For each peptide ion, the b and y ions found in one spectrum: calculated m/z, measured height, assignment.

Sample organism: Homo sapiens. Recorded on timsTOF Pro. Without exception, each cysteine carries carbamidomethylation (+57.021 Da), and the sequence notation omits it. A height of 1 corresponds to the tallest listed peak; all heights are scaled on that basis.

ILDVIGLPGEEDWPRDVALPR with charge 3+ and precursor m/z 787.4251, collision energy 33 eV
342.202=0.71 [b3]
441.271=0.26 [b4]
554.355=0.29 [b5]
555.314=0.11 [y9(2+)]
555.361=0.47 [y5]
611.376=0.46 [b6]
612.828=0.51 [y10(2+)]
724.460=0.32 [b7]
741.870=0.63 [y12(2+)]
770.381=0.50 [y13(2+)]
818.908=0.79 [y14(2+)]
875.450=0.09 [y15(2+)]
903.960=1.00 [y16(2+)]
960.502=0.47 [y17(2+)]
1010.037=0.72 [y18(2+)]
1067.550=0.29 [y19(2+)]
1124.092=0.26 [y20(2+)]

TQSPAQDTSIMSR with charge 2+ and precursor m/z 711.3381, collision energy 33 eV
230.114=0.38 [b2]
317.146=0.65 [b3]
393.191=1.00 [y3]
593.308=0.41 [y5]
613.294=0.32 [b6]
694.355=0.17 [y6]
809.382=0.45 [y7]
937.441=0.54 [y8]
1008.478=0.20 [y9]
1105.531=0.29 [y10]
1192.563=0.12 [y11]

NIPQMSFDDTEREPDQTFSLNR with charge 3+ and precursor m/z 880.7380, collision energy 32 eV
228.134=0.48 [b2]
489.278=0.22 [y4]
584.286=0.63 [b5]
636.346=0.49 [y5]
671.318=0.50 [b6]
737.394=0.36 [y6]
818.387=0.56 [b7]
911.914=1.00 [y15(2+)]
985.448=0.79 [y16(2+)]
1028.964=0.59 [y17(2+)]
1094.484=0.85 [y18(2+)]
1207.040=0.81 [y20(2+)]

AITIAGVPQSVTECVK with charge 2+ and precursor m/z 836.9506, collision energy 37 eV
246.181=0.03 [y2]
286.176=0.18 [b3]
399.260=0.05 [b4]
406.212=0.07 [y3]
470.297=0.23 [b5]
527.319=0.29 [b6]
535.254=0.08 [y4]
626.387=0.18 [b7]
636.302=0.15 [y5]
723.440=0.02 [b8]
735.371=0.14 [y6]
822.403=0.03 [y7]
851.499=0.03 [b9]
938.531=0.02 [b10]
950.461=0.02 [y8]
1037.599=0.03 [b11]
1047.514=1.00 [y9]
1138.647=0.02 [b12]
1146.582=0.05 [y10]
1203.604=0.19 [y11]
1274.641=0.09 [y12]
1387.725=0.03 [y13]
1488.773=0.02 [y14]

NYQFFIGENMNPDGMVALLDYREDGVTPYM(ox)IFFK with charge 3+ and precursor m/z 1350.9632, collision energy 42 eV
441.250=0.38 [y3]
553.241=0.84 [b4]
813.393=0.57 [b6]
961.485=0.19 [y7]
999.457=0.57 [b8]
1147.082=1.00 [y19(2+)]

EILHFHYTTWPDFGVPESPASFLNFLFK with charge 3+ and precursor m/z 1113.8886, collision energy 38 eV
493.277=0.68 [b4]
592.329=0.96 [y10(2+)]
664.825=0.63 [b10(2+)]
748.893=1.00 [y13(2+)]
872.910=0.53 [b14(2+)]
922.444=0.45 [b15(2+)]
940.468=0.40 [b7]
970.970=0.61 [b16(2+)]
1142.563=0.28 [b9]

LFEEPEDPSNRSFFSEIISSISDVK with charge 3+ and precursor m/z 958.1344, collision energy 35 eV
390.202=1.00 [b3]
519.245=0.47 [b4]
735.388=0.55 [y7]
736.388=0.45 [y13(2+)]
848.386=0.61 [b14(2+)]
848.472=0.52 [y8]
860.367=0.55 [b7]
958.492=0.50 [y17(2+)]
1012.965=0.59 [b17(2+)]
1177.579=0.91 [y21(2+)]

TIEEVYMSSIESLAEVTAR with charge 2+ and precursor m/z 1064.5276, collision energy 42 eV
246.156=0.22 [y2]
344.182=0.78 [b3]
347.204=0.48 [y3]
446.272=0.66 [y4]
473.224=0.57 [b4]
572.293=0.45 [b5]
575.315=0.55 [y5]
646.352=0.42 [y6]
735.356=0.96 [b6]
759.436=0.27 [y7]
846.468=0.25 [y8]
866.396=0.30 [b7]
953.428=0.36 [b8]
975.511=1.00 [y9]
1040.460=0.44 [b9]
1088.595=0.14 [y10]
1153.545=0.33 [b10]
1175.627=0.30 [y11]
1262.659=0.54 [y12]
1369.619=0.06 [b12]
1393.699=0.45 [y13]
1482.703=0.27 [b13]

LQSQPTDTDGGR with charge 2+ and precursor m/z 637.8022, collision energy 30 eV
242.150=1.00 [b2]
505.237=0.49 [y5]
818.364=0.27 [y8]
946.422=0.60 [y9]
1033.454=0.46 [y10]
1161.513=0.82 [y11]

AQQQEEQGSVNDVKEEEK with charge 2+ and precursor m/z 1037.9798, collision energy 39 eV
456.220=0.95 [b4]
534.241=0.87 [y4]
662.336=0.87 [y5]
761.404=1.00 [y6]
842.364=0.70 [b7]

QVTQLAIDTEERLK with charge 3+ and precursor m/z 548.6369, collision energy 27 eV
228.134=0.31 [b2]
388.219=0.32 [y6(2+)]
416.298=0.28 [y3]
457.241=0.25 [b4]
502.275=0.30 [y8(2+)]
537.793=0.56 [y9(2+)]
545.341=0.40 [y4]
570.325=0.41 [b5]
594.335=1.00 [y10(2+)]
641.362=0.22 [b6]
658.364=0.22 [y11(2+)]
674.383=0.24 [y5]
708.888=0.42 [y12(2+)]
758.422=0.22 [y13(2+)]
775.431=0.66 [y6]
890.458=0.49 [y7]
1003.542=0.27 [y8]
1074.579=0.32 [y9]
1099.563=0.08 [b10]
1187.663=0.04 [y10]

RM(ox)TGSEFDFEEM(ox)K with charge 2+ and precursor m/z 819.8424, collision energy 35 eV
294.148=1.00 [y2]
405.191=0.42 [b3]
423.191=0.75 [y3]
549.245=0.25 [b5]
699.302=0.52 [y5]
940.383=0.31 [b8]
961.397=0.37 [y7]
1090.440=0.56 [y8]
1234.493=0.47 [y10]
1345.536=0.32 [b11]

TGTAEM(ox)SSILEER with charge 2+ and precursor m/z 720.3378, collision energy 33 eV
260.124=0.61 [b3]
304.162=0.48 [y2]
331.161=0.37 [b4]
433.204=1.00 [y3]
460.204=0.57 [b5]
546.288=0.74 [y4]
607.239=0.68 [b6]
659.372=0.41 [y5]
694.271=0.26 [b7]
746.404=0.53 [y6]
781.303=0.12 [b8]
833.436=0.67 [y7]
894.387=0.33 [b9]
980.472=0.27 [y8]
1007.471=0.20 [b10]
1109.514=0.24 [y9]
1136.514=0.18 [b11]
1180.551=0.20 [y10]
1265.557=0.19 [b12]
1281.599=0.22 [y11]
1338.621=0.11 [y12]

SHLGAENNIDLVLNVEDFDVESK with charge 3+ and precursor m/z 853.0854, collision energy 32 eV
363.187=0.54 [y3]
462.256=0.55 [y4]
466.241=0.26 [b5]
468.730=0.49 [b9(2+)]
526.244=0.59 [b10(2+)]
577.283=0.28 [y5]
582.786=0.36 [b11(2+)]
591.270=0.37 [y10(2+)]
632.320=0.71 [b12(2+)]
647.812=0.53 [y11(2+)]
688.862=0.68 [b13(2+)]
697.346=0.53 [y12(2+)]
724.351=0.42 [y6]
745.884=0.67 [b14(2+)]
753.888=0.72 [y13(2+)]
795.418=0.79 [b15(2+)]
823.369=0.18 [b8]
839.378=0.33 [y7]
867.943=0.31 [y15(2+)]
917.453=0.32 [b17(2+)]
968.421=1.00 [y8]
1051.480=0.15 [b10]
1067.489=0.30 [y9]
1164.564=0.13 [b11]
1181.532=0.05 [y10]
1263.633=0.24 [b12]
1294.616=0.16 [y11]